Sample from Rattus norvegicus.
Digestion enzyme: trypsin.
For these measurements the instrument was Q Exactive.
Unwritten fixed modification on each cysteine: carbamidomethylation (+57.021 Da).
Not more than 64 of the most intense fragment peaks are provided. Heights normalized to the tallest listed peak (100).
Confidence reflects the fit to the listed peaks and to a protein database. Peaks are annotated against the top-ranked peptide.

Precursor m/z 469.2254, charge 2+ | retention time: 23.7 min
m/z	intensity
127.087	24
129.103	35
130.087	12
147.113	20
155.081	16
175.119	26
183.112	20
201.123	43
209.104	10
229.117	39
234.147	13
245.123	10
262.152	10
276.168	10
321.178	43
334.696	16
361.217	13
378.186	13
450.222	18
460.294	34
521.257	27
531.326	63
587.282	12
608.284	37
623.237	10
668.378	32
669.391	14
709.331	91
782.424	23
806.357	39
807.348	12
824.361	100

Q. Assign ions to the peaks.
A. {"y1": 147.11, "y2": 234.15, "y3": 321.18, "y4": 450.22, "y5": 521.26, "y6": 608.28, "y7": 709.33, "y8": 824.36, "b2": 229.12, "y1-H2O": 129.10, "y1-NH3": 130.09, "y8-H2O": 806.36, "y8-NH3": 807.35, "a2": 201.12}

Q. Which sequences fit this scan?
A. IDTSAESSK [0.99]